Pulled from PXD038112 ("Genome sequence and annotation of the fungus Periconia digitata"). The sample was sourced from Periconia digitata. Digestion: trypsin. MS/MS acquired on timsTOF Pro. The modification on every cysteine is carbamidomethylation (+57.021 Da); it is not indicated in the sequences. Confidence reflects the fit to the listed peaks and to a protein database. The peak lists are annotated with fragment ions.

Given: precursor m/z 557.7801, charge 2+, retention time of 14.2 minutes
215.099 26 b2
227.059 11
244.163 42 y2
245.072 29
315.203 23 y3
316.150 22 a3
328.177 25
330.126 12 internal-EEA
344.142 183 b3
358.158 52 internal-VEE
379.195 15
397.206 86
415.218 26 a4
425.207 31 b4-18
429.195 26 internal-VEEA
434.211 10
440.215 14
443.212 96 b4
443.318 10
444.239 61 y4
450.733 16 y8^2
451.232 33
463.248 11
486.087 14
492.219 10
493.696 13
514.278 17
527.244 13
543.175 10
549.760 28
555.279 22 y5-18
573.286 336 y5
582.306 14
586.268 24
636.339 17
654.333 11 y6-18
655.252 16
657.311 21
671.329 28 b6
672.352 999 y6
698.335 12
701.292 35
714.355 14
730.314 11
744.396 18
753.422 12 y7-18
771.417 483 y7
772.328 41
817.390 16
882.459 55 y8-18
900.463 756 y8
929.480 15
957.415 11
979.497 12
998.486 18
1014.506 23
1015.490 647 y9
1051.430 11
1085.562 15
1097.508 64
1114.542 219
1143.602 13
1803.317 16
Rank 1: VDEVVEEAPK (99%)
Chemical formula: C48H79N11O19 | Share of listed intensity explained: 80% | Bond coverage: 8 of 9 | Protein match: Protein disulfide-isomerase (PDIGIT_LOCUS11602, A0A9W4UND8) | Location: 473-482 | Observed mass: 1113.546 Da | Order taken from the database: P9-K10